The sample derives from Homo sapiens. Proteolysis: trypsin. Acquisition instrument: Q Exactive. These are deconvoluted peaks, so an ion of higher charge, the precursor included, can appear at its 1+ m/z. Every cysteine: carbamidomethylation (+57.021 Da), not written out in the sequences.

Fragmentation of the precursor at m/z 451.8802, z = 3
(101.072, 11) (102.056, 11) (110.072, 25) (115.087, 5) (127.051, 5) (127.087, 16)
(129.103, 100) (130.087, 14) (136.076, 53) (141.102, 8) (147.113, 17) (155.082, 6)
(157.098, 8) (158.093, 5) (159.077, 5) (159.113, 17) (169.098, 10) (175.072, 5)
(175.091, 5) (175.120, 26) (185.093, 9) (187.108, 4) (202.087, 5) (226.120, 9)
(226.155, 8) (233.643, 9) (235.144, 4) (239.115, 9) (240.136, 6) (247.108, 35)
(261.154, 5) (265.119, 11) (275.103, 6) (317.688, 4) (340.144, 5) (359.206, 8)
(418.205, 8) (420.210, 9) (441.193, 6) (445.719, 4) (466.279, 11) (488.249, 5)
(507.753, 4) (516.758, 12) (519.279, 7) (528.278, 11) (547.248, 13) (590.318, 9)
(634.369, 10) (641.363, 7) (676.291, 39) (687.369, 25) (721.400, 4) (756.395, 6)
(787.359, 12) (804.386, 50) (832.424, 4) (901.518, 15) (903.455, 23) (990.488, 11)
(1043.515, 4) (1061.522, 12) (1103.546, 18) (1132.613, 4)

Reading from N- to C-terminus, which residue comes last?
R = arginine.

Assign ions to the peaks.
175.120 -> y1, 418.205 -> y3, 547.248 -> y4, 676.291 -> y5, 804.386 -> y6, 903.455 -> y7, 990.488 -> y8, 1061.522 -> y9, 158.093 -> y1-NH3, 787.359 -> y6-NH3, 1043.515 -> y9-H2O, 275.103 -> b2-H2O, 102.056 -> a1, 265.119 -> a2, 136.076 -> Imm-Y

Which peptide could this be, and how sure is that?
EYASVKEENER
Reliability: 99%
Alternatives: none in contention

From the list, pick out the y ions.
y1, y3, y4, y5, y6, y7, y8 and y9.

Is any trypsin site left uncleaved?
The number of missed sites is 1: after K6.

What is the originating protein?
CDK5 regulatory subunit-associated protein 2 (CDK5RAP2, Q96SN8), residues 1497 to 1507.